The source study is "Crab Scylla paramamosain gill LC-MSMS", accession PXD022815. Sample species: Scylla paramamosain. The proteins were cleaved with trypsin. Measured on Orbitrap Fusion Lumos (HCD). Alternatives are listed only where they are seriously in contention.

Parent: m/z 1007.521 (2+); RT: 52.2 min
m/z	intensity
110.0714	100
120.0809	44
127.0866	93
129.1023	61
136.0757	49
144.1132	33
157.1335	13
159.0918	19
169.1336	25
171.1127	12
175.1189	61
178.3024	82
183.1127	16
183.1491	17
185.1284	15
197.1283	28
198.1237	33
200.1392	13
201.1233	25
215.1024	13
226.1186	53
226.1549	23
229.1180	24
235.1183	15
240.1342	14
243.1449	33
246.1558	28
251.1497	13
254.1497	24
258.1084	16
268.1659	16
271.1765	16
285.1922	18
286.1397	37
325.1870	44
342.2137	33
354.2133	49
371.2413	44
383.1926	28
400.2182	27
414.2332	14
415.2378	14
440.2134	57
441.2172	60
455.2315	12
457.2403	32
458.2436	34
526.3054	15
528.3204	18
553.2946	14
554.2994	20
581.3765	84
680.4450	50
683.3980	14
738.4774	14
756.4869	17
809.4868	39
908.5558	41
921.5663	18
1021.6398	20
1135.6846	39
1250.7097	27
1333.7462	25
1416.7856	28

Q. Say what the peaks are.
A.
157.13: a2
175.12: y1
185.13: b2
258.11: int AEG
286.14: int EGV
354.21: y3-NH3
371.24: y3
553.29: b6-CH4SO
581.38: y5
680.45: y6
809.49: y7
908.56: y8
1021.64: y9
1135.68: y10
1250.71: y11
1333.75: y12-CH4SO

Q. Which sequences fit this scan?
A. LAEGVM(+15.99)M(+15.99)DNLVEVPIPVR
P(correct): 99%

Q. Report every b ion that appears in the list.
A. b2.